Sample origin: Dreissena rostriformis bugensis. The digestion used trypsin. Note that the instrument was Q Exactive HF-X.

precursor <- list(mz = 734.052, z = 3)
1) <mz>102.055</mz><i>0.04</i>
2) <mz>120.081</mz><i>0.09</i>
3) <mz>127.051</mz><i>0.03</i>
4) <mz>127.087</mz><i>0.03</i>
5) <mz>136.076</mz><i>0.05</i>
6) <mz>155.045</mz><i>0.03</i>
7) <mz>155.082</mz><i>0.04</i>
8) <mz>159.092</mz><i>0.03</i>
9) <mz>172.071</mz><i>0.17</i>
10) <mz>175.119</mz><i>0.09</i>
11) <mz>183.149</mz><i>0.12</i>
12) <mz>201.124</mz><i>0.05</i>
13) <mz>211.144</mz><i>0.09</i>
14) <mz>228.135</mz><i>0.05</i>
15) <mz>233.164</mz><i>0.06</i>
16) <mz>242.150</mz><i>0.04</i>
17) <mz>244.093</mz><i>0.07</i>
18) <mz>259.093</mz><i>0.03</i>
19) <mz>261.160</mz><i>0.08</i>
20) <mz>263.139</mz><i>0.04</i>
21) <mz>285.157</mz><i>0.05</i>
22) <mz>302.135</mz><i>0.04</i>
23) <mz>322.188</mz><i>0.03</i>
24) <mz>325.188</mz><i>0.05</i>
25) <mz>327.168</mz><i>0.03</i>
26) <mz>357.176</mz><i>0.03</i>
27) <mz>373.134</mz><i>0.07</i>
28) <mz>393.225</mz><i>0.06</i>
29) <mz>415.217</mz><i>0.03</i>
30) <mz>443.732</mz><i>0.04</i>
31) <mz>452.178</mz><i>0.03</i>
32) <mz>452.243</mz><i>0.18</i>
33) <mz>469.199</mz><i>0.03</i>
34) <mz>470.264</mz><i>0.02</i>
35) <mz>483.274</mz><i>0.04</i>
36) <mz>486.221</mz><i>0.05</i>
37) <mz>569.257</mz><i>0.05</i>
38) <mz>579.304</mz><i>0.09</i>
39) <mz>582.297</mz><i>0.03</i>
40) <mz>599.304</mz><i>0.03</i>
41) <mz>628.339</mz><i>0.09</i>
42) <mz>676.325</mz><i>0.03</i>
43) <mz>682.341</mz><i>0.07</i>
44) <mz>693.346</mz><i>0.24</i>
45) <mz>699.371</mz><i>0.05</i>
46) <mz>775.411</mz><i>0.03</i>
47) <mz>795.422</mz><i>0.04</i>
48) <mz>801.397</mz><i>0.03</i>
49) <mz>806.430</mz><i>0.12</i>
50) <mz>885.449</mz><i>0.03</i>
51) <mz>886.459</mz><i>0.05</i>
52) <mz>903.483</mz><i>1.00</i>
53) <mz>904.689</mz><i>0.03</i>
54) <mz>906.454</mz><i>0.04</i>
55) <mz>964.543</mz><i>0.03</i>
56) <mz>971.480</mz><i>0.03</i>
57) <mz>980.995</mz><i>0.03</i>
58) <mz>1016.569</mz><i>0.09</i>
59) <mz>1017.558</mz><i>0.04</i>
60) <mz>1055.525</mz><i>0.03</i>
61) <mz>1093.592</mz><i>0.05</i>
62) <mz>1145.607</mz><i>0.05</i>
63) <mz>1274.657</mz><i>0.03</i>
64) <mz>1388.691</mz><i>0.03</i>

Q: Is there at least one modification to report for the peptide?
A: Nope.

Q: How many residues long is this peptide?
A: Peptide length = 19 residues.

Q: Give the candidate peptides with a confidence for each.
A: GNISDVLLNEEIPLNWAFR
Estimated confidence: confident, 99%

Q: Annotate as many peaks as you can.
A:
- y1 +R, 175.119
- y2 +F, 322.188
- y3 +A, 393.225
- y4 +W, 579.304
- y5 +N, 693.346
- y6 +L, 806.430
- y7 +P, 903.483
- y7²⁺, 452.243
- y8 +I, 1016.569
- y9 +E, 1145.607
- y10 +E, 1274.657
- y11 +N, 1388.691
- b2 +GN, 172.071
- b3 +I, 285.157
- b7, 699.371
- b10 +LNE, 1055.525
- y5-NH3, 676.325
- y7-NH3, 886.459
- y7-NH3²⁺, 443.732
- b2-NH3, 155.045
- b5-H2O, 469.199
- b6-NH3, 569.257
- b7-NH3, 682.341
- b8-NH3, 795.422
- internal IP-CO, 183.149
- internal IS, 201.124
- internal IP, 211.144
- internal NI, 228.135
- internal NE, 244.093
- internal EE, 259.093
- internal SDV, 302.135
- internal PLN, 325.188
- internal LNE, 357.176
- internal NEE, 373.134
- internal ISDV, 415.217
- internal LNEE, 486.221
- immonium E, 102.055
- immonium F, 120.081
- immonium W, 159.092

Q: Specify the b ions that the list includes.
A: b2, b3, b7 and b10.